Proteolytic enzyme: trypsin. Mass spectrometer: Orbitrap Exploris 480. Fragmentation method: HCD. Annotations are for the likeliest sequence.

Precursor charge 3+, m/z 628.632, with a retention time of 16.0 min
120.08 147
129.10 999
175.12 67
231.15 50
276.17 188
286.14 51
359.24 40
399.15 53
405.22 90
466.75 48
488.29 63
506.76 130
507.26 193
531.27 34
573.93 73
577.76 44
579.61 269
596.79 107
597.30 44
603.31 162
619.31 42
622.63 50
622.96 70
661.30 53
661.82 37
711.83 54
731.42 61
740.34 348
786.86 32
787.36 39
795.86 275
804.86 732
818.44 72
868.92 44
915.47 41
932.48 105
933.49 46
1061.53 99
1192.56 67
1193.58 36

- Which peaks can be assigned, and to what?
  804.86 y14++; 740.34 y13++; 795.86 y14-H2O++; 579.61 y15+++; 276.17 b2; 603.31 y5; 120.08 Imm-F; 596.79 y10++; 932.48 y8; 1061.53 y9; 405.22 b3; 818.44 y7; 622.96 precursor-NH3+++; 175.12 y1; 1192.56 y10; 488.29 y4; 731.42 y6; 711.83 y12++; 661.30 y11++; 622.63 precursor-H2O+++; 466.75 y8++; 868.92 y15++; 915.47 y8-NH3; 359.24 y3; 531.27 y9++

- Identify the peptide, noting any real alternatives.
  1. FKEGTEMENSKDELAR (very strong, 99%)